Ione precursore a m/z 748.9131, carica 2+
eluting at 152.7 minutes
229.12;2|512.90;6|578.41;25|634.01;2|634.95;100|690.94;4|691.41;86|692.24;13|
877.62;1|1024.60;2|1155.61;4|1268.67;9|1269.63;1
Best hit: [+304.2071]-LAMQEFMILP
Assignment confidence: fairly confident
PTMs: a TMTpro tag on the N-terminus
Monoisotopic mass: 1495.8103 Da
Mass error: +0.9 ppm
Explained intensity: 10%
Bond coverage: 3 of 9
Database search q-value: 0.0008
Neutral mass: 1495.812 Da
Residues the ladder does not order: L1-F6, L9-P10
Peak annotations: y2 at 229.12, b6++ at 512.90, b6 at 1024.60, b7 at 1155.61, b8 at 1268.67, b8 iso1 at 1269.63

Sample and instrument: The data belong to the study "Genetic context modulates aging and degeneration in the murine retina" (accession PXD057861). In terms of species, the sample is from Mus musculus. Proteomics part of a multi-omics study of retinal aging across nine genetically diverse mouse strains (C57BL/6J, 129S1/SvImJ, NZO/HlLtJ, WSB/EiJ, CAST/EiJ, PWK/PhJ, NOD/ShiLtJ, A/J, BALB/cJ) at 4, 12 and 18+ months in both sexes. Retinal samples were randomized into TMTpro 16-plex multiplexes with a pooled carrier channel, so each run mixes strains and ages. Sample details: material: retina; mixed conditions: nine mouse strains at 4, 12 and 18 months, both sexes, plus pooled carrier channel. Proteolysis was carried out with trypsin. Acquired on Orbitrap Eclipse with CID. MS2 resolution: low (0.5 m/z tolerance).